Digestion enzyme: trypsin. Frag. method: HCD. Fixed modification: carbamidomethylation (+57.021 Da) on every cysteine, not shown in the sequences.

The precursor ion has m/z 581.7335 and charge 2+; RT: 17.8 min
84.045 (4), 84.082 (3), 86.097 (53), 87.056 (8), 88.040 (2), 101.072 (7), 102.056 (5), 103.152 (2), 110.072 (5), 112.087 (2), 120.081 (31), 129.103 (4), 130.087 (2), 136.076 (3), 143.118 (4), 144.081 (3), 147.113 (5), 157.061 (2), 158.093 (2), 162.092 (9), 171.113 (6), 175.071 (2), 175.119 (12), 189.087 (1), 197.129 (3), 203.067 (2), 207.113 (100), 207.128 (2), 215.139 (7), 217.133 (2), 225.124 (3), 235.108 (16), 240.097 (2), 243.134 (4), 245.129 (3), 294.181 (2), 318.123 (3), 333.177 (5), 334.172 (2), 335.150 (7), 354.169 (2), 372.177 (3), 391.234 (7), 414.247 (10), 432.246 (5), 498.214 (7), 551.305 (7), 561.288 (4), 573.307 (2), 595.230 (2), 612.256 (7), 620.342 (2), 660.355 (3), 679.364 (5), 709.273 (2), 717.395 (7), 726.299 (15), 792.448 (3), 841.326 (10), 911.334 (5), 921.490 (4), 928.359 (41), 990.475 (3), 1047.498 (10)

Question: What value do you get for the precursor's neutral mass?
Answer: Taking the proton mass 1.00728 off the m/z and then multiplying by 2 gives 1161.452 Da.

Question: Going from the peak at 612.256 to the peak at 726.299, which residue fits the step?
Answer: gap=114.043; residue=asparagine (N); residue mass=114.043

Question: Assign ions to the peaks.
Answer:
mz,ion
207.113,a2
928.359,y7
120.081,imm(F)
235.108,b2
726.299,y5
175.119,y1
841.326,y6
87.056,imm(N)
498.214,y3
612.256,y4
335.150,y2
911.334,y7-NH3
136.076,imm(Y)
318.123,y2-NH3
709.273,y5-NH3
203.067,SD internal
595.230,y4-NH3
175.071,SD-CO internal
112.087,imm(R-NH3)
158.093,y1-NH3
88.040,imm(D)

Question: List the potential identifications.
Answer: SFSDNNYCR, 0.99
Another precursor seems to contribute: IGGGSEVEVGEK, charge 2, m/z 580.79; its peaks: y1 147.113, b2 171.113, y3 333.177, y4 432.246, y5 561.288, y6 660.355, y10 990.475, y11 1047.498